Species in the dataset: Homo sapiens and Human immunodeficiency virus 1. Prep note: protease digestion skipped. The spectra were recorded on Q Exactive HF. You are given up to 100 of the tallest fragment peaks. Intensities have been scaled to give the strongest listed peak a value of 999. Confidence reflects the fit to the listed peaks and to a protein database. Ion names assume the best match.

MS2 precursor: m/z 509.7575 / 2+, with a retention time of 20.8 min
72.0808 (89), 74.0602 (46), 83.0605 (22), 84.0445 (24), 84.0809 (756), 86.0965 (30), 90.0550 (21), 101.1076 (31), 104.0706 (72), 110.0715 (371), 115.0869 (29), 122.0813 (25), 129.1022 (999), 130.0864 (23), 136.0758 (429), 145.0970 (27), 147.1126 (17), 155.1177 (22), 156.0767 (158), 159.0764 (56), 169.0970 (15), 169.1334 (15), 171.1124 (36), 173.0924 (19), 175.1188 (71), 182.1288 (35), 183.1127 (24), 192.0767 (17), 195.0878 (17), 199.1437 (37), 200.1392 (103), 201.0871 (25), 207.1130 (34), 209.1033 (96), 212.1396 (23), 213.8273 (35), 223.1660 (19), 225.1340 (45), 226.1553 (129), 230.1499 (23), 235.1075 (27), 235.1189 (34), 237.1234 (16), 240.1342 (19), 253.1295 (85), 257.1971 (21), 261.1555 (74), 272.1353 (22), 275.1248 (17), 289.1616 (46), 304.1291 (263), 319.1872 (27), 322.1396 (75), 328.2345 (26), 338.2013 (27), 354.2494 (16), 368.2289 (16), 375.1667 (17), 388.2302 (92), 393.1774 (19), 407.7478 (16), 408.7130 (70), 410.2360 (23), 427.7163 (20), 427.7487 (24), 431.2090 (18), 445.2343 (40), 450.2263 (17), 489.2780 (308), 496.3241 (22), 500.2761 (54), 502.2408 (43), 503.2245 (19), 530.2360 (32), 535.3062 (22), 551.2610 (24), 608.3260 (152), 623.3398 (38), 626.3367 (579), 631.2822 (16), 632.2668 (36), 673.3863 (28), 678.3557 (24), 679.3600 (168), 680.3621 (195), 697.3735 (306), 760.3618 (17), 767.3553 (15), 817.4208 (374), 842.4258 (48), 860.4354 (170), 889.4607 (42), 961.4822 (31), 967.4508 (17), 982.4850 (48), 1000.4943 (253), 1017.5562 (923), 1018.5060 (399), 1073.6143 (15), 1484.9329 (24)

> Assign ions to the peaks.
{"y1": 175.1188, "y2": 289.1616, "y3": 388.2302, "y4": 489.2780, "y5": 626.3367, "y6": 697.3735, "y7": 860.4354, "y8": 961.4822, "b2": 159.0764, "b3": 322.1396, "b4": 393.1774, "b5": 530.2360, "b6": 631.2822, "y2-NH3": 272.1353, "y5-H2O": 608.3260, "y6-H2O": 679.3600, "y7-H2O": 842.4258, "b3-H2O": 304.1291, "b4-H2O": 375.1667, "a5": 502.2408, "prec": 1018.5060, "imm. V": 72.0808, "imm. T": 74.0602, "imm. H": 110.0715, "imm. Y": 136.0758}

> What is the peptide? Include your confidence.
GTYAHTVNR 99%
Likely also present: ASTKESYPH [z=2] - y1 156.0767, y2 253.1295, y4 503.2245, y5 632.2668, y6 760.3618, b7 767.3553